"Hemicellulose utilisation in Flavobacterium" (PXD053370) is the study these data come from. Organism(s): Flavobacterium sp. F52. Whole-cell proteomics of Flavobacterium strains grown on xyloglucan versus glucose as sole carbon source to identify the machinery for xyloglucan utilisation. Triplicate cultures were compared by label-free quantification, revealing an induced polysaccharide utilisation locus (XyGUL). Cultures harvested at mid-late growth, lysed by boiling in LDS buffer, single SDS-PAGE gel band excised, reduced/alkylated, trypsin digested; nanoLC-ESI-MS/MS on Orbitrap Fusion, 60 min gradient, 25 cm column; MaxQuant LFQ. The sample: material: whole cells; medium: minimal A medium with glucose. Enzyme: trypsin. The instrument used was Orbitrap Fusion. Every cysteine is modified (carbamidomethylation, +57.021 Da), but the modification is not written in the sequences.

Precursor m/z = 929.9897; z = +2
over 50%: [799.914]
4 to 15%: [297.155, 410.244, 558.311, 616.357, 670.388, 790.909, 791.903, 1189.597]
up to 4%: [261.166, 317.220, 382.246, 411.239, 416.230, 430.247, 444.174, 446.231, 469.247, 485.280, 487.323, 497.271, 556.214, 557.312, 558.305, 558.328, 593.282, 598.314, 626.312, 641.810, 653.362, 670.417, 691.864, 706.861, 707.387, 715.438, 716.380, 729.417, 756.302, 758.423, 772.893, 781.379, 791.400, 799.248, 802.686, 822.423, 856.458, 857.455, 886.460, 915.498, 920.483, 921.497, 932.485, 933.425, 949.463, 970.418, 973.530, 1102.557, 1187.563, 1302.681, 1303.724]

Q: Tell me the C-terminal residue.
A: K = lysine.

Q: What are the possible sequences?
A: FLPAQLSEEEVEAVVAK (prob. 99%)

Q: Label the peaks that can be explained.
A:
297.155,int PAQ
317.220,y3
411.239,b4-H2O
487.323,y5
497.271,int PAQLS
557.312,b5
616.357,y6
626.312,int PAQLSE
653.362,b6-NH3
670.388,b6
706.861,y13-H2O²⁺
715.438,y7
790.909,y15-H2O²⁺
791.400,y15-NH3²⁺
791.903,y15-NH3²⁺ isotope
799.914,y15²⁺
856.458,y16²⁺
886.460,b8
921.497,p-NH3²⁺
973.530,y9
1102.557,y10
1189.597,y11
1302.681,y12

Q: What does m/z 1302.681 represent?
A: You are looking at y12 at m/z 1302.681, which corresponds to the last 12 residues (LSEEEVEAVVAK), charge 1+.

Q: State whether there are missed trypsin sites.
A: Zero missed sites.

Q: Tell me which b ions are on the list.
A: b5, b6 and b8.